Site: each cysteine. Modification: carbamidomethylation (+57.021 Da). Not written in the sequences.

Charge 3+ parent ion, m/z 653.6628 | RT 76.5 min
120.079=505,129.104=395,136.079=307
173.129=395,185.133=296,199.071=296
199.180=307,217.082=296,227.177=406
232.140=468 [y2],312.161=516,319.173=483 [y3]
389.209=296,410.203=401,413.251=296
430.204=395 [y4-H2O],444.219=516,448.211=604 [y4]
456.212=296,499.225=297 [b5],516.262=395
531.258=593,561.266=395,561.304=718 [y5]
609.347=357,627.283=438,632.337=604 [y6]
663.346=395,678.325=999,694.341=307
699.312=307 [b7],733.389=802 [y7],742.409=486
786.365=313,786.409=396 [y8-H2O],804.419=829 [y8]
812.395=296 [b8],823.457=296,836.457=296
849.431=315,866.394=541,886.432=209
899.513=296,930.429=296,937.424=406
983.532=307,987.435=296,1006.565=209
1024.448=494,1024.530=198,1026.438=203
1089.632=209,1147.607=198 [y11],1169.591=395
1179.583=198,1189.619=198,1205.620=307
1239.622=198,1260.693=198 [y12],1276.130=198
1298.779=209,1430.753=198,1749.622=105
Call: NQAQGEAITELATALESGR
Posterior probability: 99%
Competing matches: none close
Chemical formula: C80H135N25O32; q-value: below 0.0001

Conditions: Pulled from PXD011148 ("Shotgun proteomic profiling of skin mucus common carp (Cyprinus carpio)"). Sample from Cyprinus carpio. Sample conditions: material: skin mucus; treatment: non-exposed control; group: non-exposed control. The peptides come from proteins digested with trypsin. Acquisition instrument: TripleTOF 5600.